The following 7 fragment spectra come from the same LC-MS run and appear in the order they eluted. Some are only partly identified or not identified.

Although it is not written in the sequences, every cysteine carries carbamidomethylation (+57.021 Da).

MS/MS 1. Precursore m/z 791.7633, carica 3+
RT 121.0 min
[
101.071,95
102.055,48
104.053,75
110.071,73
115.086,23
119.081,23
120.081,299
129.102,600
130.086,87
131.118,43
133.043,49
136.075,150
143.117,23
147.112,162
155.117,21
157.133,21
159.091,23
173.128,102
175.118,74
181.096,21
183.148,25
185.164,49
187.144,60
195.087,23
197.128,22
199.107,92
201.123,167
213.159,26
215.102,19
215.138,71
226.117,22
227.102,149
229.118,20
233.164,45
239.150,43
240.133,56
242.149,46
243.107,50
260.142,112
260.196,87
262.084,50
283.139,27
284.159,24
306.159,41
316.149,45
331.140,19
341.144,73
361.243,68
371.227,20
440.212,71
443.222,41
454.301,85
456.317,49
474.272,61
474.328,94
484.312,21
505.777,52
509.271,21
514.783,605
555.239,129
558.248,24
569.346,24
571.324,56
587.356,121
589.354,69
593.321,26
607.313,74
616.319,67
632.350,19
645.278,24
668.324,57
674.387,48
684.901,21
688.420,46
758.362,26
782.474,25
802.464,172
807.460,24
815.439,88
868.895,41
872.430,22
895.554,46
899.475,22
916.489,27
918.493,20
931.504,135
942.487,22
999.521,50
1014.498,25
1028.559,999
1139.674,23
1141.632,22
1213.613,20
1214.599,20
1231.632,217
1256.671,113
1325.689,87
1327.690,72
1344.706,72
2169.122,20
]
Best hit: MKTILSNQTVDIPENVDITLK with an M+1 precursor
Confidence: 90%
Modified residues: none
Molecular formula: C103H178N26O35S
Calculated mass: 2371.2669 Da
Protein match: Large ribosomal subunit protein uL6 (RPL9, P32969)
Order taken from the database: M1-K2, N7-Q8
Annotated peaks: y(1) 147.11 | y(2) 260.20 | y(3) 361.24 | y(4) 474.33 | y(5) 589.35 | y(6) 688.42 | y(7) 802.46 | y(8) 931.50 | y(9) 1028.56 | y(9) 2+ 514.78 | y(10) 1141.63 | y(10) 2+ 571.32 | y(11) 1256.67 | b(2) 260.14 | b(3) 2+ 181.10 | b(4) 474.27 | b(5) 587.36 | b(6) 674.39 | b(8) 916.49 | b(9) 2+ 509.27 | b(11) 1231.63 | b(11) 2+ 616.32 | b(12) 1344.71 | y(1)-H2O 129.10 | y(1)-NH3 130.09 | y(4)-H2O 456.32 | y(9)-H2O 2+ 505.78 | b(5)-H2O 569.35 | b(9)-H2O 999.52 | b(11)-H2O 1213.61 | b(11)-NH3 1214.60 | b(11)-H2O 2+ 607.31 | b(12)-NH3 1327.69 | int(LS-CO) 173.13 | int(TI-CO) 187.14 | int(TI-H2O) 197.13 | int(PE-CO) 199.11 | int(LS) 201.12 | int(VD) 215.10 | int(TI) 215.14 | int(PE) 227.10 | int(DI) 229.12 | int(NQ) 243.11 | int(TVD) 316.15 | int(PEN) 341.14 | int(PENV) 440.21 | int(LSNQ) 443.22 | int(PENVD) 555.24 | int(PENVDI) 668.32 | Imm-Q 101.07 | Imm-E 102.06 | Imm-M 104.05

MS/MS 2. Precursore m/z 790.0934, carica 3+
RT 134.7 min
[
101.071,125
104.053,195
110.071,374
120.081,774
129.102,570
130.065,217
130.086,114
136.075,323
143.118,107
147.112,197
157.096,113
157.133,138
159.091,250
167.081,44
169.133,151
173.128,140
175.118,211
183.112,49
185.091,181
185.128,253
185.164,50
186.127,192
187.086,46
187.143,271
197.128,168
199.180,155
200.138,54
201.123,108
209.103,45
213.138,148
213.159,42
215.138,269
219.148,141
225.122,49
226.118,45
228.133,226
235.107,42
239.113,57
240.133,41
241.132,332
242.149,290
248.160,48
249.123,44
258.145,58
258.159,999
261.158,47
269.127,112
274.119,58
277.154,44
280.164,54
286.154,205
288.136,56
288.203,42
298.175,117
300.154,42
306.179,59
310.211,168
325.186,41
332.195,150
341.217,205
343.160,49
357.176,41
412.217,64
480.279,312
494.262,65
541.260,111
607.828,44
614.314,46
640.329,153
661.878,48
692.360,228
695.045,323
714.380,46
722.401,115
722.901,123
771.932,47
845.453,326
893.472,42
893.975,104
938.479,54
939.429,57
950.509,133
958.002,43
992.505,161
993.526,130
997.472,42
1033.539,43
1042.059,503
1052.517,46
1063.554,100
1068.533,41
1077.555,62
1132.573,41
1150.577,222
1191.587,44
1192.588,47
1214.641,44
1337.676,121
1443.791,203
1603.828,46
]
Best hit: WVPSLNEVPLHYLKPN[Deamidated]SFVK
Confidence: 90%
Modified residues: deamidation on N16
Molecular formula: C114H170N26O29
Calculated mass: 2367.2627 Da
Protein match: Mini-chromosome maintenance complex-binding protein (MCMBP, Q9BTE3)
Order taken from the database: W1-V2, S4-L5, N6-E7, P9-K14, P15-N16, F18-V19
Annotated peaks: y(1) 147.11 | y(3) 2+ 197.13 | y(4) 480.28 | y(6) 692.36 | y(12) 1443.79 | y(12) 2+ 722.40 | y(13) 2+ 771.93 | y(15) 2+ 893.47 | y(17) 2+ 993.53 | y(18) 2+ 1042.06 | y(18) 3+ 695.05 | b(2) 286.15 | y(1)-H2O 129.10 | y(1)-NH3 130.09 | y(18)-NH3 2+ 1033.54 | a(2) 258.16 | int(PSL-H2O) 280.16 | int(PSL) 298.18 | int(VPL) 310.21 | int(NEV) 343.16 | int(LNE) 357.18 | int(PSLN) 412.22 | int(PSLNE) 541.26 | int(PSLNEV) 640.33 | Imm-H 110.07 | Imm-F 120.08 | Imm-Y 136.08 | Imm-W 159.09 | y(12) 2+ isotope 722.90

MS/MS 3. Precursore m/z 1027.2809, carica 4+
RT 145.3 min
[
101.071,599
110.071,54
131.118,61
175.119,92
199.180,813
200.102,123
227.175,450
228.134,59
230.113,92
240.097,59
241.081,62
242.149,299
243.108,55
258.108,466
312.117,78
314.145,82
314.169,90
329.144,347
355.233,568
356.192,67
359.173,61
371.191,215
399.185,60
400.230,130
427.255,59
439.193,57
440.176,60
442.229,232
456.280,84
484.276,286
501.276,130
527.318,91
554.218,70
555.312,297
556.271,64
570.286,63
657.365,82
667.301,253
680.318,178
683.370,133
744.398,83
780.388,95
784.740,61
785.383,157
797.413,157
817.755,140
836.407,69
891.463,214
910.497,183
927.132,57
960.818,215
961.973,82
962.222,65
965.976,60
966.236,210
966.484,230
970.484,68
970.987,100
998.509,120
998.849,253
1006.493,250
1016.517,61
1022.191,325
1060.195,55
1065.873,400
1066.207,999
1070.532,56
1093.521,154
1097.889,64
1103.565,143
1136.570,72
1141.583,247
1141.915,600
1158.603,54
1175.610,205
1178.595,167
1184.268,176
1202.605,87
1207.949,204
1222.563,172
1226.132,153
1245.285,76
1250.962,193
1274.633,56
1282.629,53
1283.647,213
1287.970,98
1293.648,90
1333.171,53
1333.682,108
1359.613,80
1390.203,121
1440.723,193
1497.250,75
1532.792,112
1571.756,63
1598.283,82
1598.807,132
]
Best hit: ILQEAQNLMALTNVDTPLKGGLNTPLHESDFSGVTPQR with an M+1 precursor
Confidence: 90%
Modified residues: none
Molecular formula: C178H290N50O59S
Calculated mass: 4104.0950 Da
Protein match: Cell division cycle 5-like protein (CDC5L, Q99459)
Order taken from the database: P17-L18, K19-T24, P25-L26, G33-V34, P36-Q37
Annotated peaks: y(1) 175.12 | y(3) 400.23 | y(4) 501.28 | y(6) 657.37 | y(7) 744.40 | y(8) 891.46 | y(9) 1006.49 | y(10) 1093.52 | y(11) 1222.56 | y(12) 1359.61 | y(12) 2+ 680.32 | y(14) 2+ 785.38 | y(20) 2+ 1070.53 | y(22) 2+ 1175.61 | y(23) 2+ 1226.13 | y(23) 3+ 817.76 | y(24) 2+ 1283.65 | y(25) 2+ 1333.17 | y(26) 2+ 1390.20 | y(26) 3+ 927.13 | y(27) 3+ 960.82 | y(28) 2+ 1497.25 | y(28) 3+ 998.51 | y(29) 2+ 1532.79 | y(29) 3+ 1022.19 | y(30) 3+ 1065.87 | y(31) 3+ 1103.57 | y(32) 3+ 1141.58 | y(33) 3+ 1184.27 | y(34) 3+ 1207.95 | y(35) 3+ 1250.96 | y(36) 3+ 1293.65 | y(36) 4+ 970.48 | b(2) 227.18 | b(3) 355.23 | b(4) 484.28 | b(5) 555.31 | b(6) 683.37 | b(7) 797.41 | b(8) 910.50 | y(24)-H2O 2+ 1274.63 | b(7)-NH3 780.39 | b(30)-H2O 2+ 1598.81 | a(2) 199.18 | a(4) 456.28 | a(5) 527.32 | int(AQ) 200.10 | int(NL) 228.13 | int(QE-CO) 230.11 | int(QE-H2O) 240.10 | int(LQ) 242.15 | int(QN) 243.11 | int(QE) 258.11 | int(AQN) 314.15 | int(QEA) 329.14 | int(QNL) 356.19 | int(NLM) 359.17 | int(LQE) 371.19 | int(LQEA) 442.23 | Imm-Q 101.07 | Imm-H 110.07 | y(28) 3+ isotope 998.85 | y(30) 3+ isotope 1066.21 | y(32) 3+ isotope 1141.92 | y(25) 2+ isotope 1333.68

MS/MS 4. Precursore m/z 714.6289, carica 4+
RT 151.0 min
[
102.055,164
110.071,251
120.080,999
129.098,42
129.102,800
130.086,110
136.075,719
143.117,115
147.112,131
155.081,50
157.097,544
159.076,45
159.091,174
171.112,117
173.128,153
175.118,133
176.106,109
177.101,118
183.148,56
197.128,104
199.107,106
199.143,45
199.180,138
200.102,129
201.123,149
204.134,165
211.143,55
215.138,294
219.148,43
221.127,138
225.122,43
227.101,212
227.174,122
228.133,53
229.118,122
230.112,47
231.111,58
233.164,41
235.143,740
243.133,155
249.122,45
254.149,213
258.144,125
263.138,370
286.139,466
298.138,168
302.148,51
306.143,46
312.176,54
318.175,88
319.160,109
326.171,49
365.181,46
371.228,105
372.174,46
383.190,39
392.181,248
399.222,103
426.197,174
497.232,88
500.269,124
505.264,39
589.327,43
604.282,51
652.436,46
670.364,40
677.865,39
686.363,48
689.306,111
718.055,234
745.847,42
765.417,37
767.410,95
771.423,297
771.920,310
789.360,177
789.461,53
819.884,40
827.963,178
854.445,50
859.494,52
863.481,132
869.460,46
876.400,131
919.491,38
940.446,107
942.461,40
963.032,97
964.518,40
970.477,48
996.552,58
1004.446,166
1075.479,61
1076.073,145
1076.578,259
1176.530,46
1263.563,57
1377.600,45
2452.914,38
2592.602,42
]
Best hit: GVEITGFPEAQALGLEVFHAGTALKNGK with an M+1 precursor
Confidence: 70%
Other possibilities: GVEITGFPEAQ[Deamidated]ALGLEVFHAGTALKNGK (prob. 20%)
Either deamidation, or the instrument picked a heavier isotope.
Protein match: Trifunctional purine biosynthetic protein adenosine-3 (GART, P22102)
Annotated peaks, taking the likeliest candidate: y(1) 147.11 | y(2) 204.13 | y(3) 318.18 | y(9) 859.49 | y(10) 996.55 | y(13) 2+ 686.36 | y(15) 2+ 771.42 | y(16) 2+ 827.96 | y(17) 2+ 863.48 | y(19) 2+ 963.03 | y(21) 2+ 1076.07 | b(2) 157.10 | b(3) 286.14 | b(4) 399.22 | b(5) 500.27 | y(1)-NH3 130.09 | a(2) 129.10 | a(3) 258.14 | a(4) 371.23 | int(AGT) 230.11 | int(PEA) 298.14 | int(GFP) 302.15 | int(TGF) 306.14 | int(PEAQ) 426.20 | int(PEAQA) 497.23 | Imm-E 102.06 | Imm-H 110.07 | Imm-F 120.08 | y(15) 2+ isotope 771.92 | y(21) 2+ isotope 1076.58

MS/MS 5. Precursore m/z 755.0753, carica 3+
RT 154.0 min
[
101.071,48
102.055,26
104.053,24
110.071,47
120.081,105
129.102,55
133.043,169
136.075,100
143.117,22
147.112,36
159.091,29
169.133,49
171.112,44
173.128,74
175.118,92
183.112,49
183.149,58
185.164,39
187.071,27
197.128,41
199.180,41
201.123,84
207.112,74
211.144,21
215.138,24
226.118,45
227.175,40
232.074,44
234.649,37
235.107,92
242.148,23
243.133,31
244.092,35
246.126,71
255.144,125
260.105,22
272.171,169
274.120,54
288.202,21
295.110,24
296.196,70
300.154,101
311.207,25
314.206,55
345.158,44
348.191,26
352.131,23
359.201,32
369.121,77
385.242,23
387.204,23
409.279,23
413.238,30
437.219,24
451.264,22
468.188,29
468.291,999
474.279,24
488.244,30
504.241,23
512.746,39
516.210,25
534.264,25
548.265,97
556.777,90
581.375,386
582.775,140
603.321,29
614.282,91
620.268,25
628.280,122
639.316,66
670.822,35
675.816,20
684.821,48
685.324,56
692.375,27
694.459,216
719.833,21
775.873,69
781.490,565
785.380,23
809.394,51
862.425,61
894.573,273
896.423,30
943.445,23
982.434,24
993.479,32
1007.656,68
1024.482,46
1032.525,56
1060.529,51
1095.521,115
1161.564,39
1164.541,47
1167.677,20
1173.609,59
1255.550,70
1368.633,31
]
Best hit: LGEIQHMSQACLLSLLPVPR with an M+1 precursor
Confidence: 90%
Modified residues: only the fixed ones
Molecular formula: C99H168N28O28S2
Calculated mass: 2261.2024 Da
Protein match: Cip1-interacting zinc finger protein (CIZ1, Q9ULV3)
Order taken from the database: L1-G2, Q5-M7, P17-V18
Annotated peaks: y(1) 175.12 | y(2) 272.17 | y(4) 468.29 | y(4) 2+ 234.65 | y(5) 581.38 | y(6) 694.46 | y(7) 781.49 | y(8) 894.57 | y(9) 1007.66 | y(10) 1167.68 | b(2) 171.11 | b(3) 300.15 | b(4) 413.24 | b(7) 809.39 | b(8) 896.42 | b(9) 1024.48 | b(9) 2+ 512.75 | b(10) 1095.52 | b(10) 2+ 548.27 | b(11) 1255.55 | b(11) 2+ 628.28 | b(12) 1368.63 | b(12) 2+ 684.82 | y(2)-NH3 255.14 | y(4)-NH3 451.26 | b(12)-H2O 2+ 675.82 | b(14)-H2O 2+ 775.87 | a(2) 143.12 | a(4) 385.24 | int(PV-CO) 169.13 | int(LS-CO) 173.13 | int(LS-H2O) 183.11 | int(LP-CO) 183.15 | int(GE) 187.07 | int(PV) 197.13 | int(LL-CO) 199.18 | int(LS) 201.12 | int(LP) 211.14 | int(EI-CO) 215.14 | int(LL) 227.18 | int(AC) 232.07 | int(IQ) 242.15 | int(EI) 243.13 | int(CL-CO) 246.13 | int(CL) 274.12 | int(LLS-H2O) 296.20 | int(LLS) 314.21 | int(ACL) 345.16 | int(CLL) 387.20 | Imm-Q 101.07 | Imm-E 102.06 | Imm-M 104.05 | Imm-H 110.07 | Imm-C(cam) 133.04 | b(12) 2+ isotope 685.32

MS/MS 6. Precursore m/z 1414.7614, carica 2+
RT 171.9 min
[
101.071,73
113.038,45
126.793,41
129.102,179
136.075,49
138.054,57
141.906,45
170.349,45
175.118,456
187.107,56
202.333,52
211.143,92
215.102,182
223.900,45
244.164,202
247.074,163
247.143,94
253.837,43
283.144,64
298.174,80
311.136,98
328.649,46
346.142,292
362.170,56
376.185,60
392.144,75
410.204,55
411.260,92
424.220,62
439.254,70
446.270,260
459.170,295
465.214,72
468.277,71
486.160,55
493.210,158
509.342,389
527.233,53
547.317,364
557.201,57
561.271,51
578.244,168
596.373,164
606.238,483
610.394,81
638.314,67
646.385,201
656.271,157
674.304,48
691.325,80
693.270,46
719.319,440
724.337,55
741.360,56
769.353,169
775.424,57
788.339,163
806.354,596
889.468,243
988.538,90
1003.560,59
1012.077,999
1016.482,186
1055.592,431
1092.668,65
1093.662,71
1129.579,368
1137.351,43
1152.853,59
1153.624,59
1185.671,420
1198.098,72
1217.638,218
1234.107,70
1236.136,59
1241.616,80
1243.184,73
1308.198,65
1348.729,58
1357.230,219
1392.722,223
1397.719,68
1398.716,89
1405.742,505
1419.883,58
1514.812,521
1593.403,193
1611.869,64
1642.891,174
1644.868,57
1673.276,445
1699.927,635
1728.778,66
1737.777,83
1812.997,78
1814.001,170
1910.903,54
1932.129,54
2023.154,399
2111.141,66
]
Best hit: DVEDFLSPLLGKTPVTQVNEVTGTLR
Confidence: 90%
Modified residues: none
Molecular formula: C125H206N32O42
Calculated mass: 2827.4967 Da
Protein match: Large ribosomal subunit protein mL49 (MRPL49, Q13405)
Order taken from the database: P8-L9, T13-V15, T16-Q17, G23-L25
Annotated peaks: y(1) 175.12 | y(4) 446.27 | y(5) 547.32 | y(6) 646.39 | y(7) 775.42 | y(8) 889.47 | y(9) 988.54 | y(11) 1217.64 | y(14) 1514.81 | y(15) 1642.89 | y(16) 1699.93 | y(17) 1813.00 | y(19) 2023.15 | y(19) 2+ 1012.08 | y(20) 2+ 1055.59 | y(22) 2+ 1185.67 | y(23) 2+ 1243.18 | y(25) 2+ 1357.23 | b(2) 215.10 | b(4) 459.17 | b(5) 606.24 | b(6) 719.32 | b(7) 806.35 | b(9) 1016.48 | b(10) 1129.58 | b(15) 1611.87 | y(19)-NH3 2+ 1003.56 | y(25)-NH3 2+ 1348.73 | b(7)-H2O 788.34 | b(13)-H2O 1397.72 | b(13)-NH3 1398.72 | a(2) 187.11 | a(5) 578.24 | a(6) 691.33 | precursor-H2O 2+ 1405.74 | int(PL) 211.14 | int(LSP) 298.17 | int(DFL) 376.19 | int(EDF) 392.14 | int(LSPL) 411.26 | int(PLLGK) 509.34 | int(PLLGKT) 610.39 | Imm-Q 101.07

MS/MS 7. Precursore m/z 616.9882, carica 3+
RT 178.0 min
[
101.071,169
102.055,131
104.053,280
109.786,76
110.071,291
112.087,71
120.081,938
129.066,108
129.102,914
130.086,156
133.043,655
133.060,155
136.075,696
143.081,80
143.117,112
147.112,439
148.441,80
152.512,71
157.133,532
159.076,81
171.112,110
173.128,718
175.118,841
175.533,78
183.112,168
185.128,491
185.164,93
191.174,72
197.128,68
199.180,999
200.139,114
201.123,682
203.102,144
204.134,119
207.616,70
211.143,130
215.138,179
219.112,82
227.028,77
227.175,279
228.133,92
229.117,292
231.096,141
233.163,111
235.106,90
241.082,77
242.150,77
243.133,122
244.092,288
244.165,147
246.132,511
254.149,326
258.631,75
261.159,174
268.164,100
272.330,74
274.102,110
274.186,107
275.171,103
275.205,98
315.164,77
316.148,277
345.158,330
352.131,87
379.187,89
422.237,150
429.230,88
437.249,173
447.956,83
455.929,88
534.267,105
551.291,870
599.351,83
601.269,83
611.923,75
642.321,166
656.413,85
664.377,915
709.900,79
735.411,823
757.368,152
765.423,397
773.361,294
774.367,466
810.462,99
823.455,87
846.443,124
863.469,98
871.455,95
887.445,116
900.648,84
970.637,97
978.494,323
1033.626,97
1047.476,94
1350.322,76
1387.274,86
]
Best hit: LSDLQEALDQALNYVR with an M+1 precursor
Confidence: 90%
Modified residues: none
Molecular formula: C80H130N22O28
Calculated mass: 1846.9425 Da
Protein match: Laminin subunit alpha-4 (LAMA4, Q16363)
Order taken from the database: L1-S2, Q5-A7
Annotated peaks: y(1) 175.12 | y(2) 274.19 | y(3) 437.25 | y(4) 551.29 | y(5) 664.38 | y(6) 735.41 | y(7) 863.47 | y(8) 978.49 | b(2) 201.12 | b(3) 316.15 | b(4) 429.23 | b(7) 757.37 | y(4)-NH3 534.27 | y(7)-NH3 846.44 | b(2)-H2O 183.11 | a(2) 173.13 | Imm-Q 101.07 | Imm-E 102.06 | Imm-R-NH3 112.09 | Imm-Y 136.08

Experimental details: Sample from Homo sapiens. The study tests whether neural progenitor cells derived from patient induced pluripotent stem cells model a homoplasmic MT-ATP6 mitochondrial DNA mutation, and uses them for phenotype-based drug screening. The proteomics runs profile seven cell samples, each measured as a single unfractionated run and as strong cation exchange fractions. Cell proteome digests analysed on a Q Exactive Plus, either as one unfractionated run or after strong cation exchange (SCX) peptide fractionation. The sample: method: strong cation exchange fractionation; extract: strong cation exchange peptide fraction; fraction: SCX fraction X. Protease: trypsin. Fragmented using HCD.